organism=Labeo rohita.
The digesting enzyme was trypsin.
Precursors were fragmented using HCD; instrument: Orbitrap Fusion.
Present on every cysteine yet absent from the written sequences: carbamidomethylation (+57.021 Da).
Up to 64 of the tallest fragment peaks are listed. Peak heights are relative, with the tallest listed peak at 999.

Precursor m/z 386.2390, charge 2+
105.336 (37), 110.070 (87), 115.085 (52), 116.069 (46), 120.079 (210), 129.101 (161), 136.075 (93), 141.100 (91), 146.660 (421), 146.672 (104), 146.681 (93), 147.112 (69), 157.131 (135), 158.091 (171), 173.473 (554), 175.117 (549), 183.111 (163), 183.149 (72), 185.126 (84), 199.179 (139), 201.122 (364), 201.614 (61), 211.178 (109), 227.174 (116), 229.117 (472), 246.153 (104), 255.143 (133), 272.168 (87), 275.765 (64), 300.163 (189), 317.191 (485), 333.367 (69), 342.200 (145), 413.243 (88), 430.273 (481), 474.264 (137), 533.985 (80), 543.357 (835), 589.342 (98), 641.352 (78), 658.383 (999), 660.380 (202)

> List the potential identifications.
IDLLAAR (98%)

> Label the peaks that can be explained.
175.117	y_1
246.153	y_2
317.191	y_3
430.273	y_4
543.357	y_5
658.383	y_6
229.117	b_2
342.200	b_3
158.091	y_1-NH3
300.163	y_3-NH3
413.243	y_4-NH3
641.352	y_6-NH3
201.122	a_2
157.131	internal LA-CO
185.126	internal LA
199.179	internal LL-CO
227.174	internal LL

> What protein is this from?
CDK5 regulatory subunit-associated 3 (ROHU_031331, A0A498LSG3), residues 654 to 660 (not unique: other genes encoding it, 1).

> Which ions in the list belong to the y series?
y1, y2, y3, y4, y5 and y6.

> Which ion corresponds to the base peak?
m/z: 658.383 | Ion: y_6 | Description: the last 6 residues (DLLAAR), charge 1+